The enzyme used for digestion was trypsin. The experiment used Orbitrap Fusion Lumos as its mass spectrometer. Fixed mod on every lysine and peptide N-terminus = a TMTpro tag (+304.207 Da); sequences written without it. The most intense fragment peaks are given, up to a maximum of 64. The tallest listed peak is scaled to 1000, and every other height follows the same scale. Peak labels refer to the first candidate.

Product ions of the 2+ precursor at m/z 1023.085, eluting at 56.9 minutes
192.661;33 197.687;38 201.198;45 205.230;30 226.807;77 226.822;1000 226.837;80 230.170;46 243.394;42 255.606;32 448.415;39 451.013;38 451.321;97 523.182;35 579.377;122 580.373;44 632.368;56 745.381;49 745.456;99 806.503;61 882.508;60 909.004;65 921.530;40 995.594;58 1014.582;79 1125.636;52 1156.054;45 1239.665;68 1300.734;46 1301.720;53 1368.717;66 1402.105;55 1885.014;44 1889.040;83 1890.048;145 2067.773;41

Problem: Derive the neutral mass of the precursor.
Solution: That works out to 2044.155 Da: (m/z − 1.00728) × 2.

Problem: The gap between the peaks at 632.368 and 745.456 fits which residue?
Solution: They sit 113.088 apart, and that matches leucine or isoleucine (L/I) (residue mass 113.084).

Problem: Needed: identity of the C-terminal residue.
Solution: Lysine, symbol K.

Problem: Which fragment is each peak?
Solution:
y3: 579.377
b6: 745.456
y1: 451.321
precursor-NH3²⁺: 1014.582
b10: 1239.665
y5: 806.503
b7: 882.508
b8: 995.594
b5: 632.368
y6: 921.530

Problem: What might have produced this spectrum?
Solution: AGAAGLHIEDQVGAK (very high, 99%)

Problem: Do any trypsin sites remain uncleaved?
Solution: Count: 0.

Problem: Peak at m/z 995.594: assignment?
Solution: The m/z 995.594 peak is b8, meaning the first 8 residues (AGAAGLHI), charge 1+.

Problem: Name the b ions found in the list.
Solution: b5, b6, b7, b8 and b10.